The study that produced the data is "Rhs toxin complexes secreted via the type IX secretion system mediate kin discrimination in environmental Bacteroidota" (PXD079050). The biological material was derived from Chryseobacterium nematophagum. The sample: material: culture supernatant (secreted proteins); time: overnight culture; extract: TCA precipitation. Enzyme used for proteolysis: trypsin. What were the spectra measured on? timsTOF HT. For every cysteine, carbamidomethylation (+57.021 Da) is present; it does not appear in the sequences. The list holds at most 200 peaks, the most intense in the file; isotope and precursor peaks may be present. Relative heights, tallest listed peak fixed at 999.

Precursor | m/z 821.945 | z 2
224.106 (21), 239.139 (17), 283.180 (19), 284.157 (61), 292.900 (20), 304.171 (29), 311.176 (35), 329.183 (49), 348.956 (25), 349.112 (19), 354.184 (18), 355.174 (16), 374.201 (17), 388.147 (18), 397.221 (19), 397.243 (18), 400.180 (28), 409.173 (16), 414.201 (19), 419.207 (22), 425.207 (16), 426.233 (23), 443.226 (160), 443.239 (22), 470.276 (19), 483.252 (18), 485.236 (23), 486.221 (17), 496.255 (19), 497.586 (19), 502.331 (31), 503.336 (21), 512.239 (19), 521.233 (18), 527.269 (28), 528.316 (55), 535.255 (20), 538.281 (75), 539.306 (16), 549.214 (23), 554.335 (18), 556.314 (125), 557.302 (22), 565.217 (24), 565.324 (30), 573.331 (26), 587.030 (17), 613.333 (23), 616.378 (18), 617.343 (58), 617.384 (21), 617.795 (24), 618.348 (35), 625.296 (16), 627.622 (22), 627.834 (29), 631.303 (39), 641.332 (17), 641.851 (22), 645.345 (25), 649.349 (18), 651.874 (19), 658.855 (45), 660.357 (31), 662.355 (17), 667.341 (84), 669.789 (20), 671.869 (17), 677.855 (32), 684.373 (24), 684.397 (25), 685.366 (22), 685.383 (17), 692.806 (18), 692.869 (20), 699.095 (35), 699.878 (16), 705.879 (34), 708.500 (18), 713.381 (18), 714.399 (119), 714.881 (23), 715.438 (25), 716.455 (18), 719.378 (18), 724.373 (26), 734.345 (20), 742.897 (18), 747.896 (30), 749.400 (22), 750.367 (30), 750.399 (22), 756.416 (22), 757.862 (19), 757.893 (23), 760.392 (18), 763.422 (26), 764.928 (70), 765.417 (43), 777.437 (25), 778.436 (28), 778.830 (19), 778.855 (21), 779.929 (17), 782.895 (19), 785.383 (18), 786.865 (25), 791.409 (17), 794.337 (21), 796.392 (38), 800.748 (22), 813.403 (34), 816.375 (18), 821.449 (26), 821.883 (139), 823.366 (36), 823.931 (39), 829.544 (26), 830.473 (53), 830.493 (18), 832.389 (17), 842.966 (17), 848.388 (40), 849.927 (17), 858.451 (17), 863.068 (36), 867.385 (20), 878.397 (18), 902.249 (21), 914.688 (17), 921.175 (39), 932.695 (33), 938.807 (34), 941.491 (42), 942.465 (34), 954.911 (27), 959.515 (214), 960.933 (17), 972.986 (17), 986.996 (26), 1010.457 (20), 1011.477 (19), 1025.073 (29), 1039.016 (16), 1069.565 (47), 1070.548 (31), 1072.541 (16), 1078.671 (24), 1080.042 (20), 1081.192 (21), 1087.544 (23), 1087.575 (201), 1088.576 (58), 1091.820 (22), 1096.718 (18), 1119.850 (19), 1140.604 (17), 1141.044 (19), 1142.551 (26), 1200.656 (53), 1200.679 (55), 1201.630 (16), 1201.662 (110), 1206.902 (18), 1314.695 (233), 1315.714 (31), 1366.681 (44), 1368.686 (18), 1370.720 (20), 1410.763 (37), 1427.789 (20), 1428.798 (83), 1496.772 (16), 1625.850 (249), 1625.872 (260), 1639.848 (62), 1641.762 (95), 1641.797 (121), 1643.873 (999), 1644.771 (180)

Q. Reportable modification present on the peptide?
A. Nope.

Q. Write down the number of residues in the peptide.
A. Peptide length = 14 residues.

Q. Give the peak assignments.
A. 502.331 y4 | 616.378 y5 | 715.438 y6 | 830.473 y7 | 959.515 y8 | 1087.575 y9 | 1200.656 y10 | 1314.695 y11 | 1427.789 y12 | 714.399 y12²⁺ | 764.928 y13²⁺ | 329.183 b3 | 443.226 b4 | 556.314 b5 | 684.373 b6 | 813.403 b7 | 1368.686 b12 | 1496.772 b13 | 941.491 y8-H2O | 1069.565 y9-H2O | 1070.548 y9-NH3 | 649.349 y11-NH3²⁺ | 1410.763 y12-NH3 | 705.879 y12-NH3²⁺ | 756.416 y13-NH3²⁺ | 311.176 b3-H2O | 425.207 b4-H2O | 667.341 b6-NH3 | 796.392 b7-NH3 | 528.316 a5 | 470.276 internal NKVQ | 485.236 internal NIQE | 486.221 internal IQED | 503.336 y4+i | 1088.576 y9+i

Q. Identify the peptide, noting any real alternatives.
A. NTINIQEDVNKVQK (99%)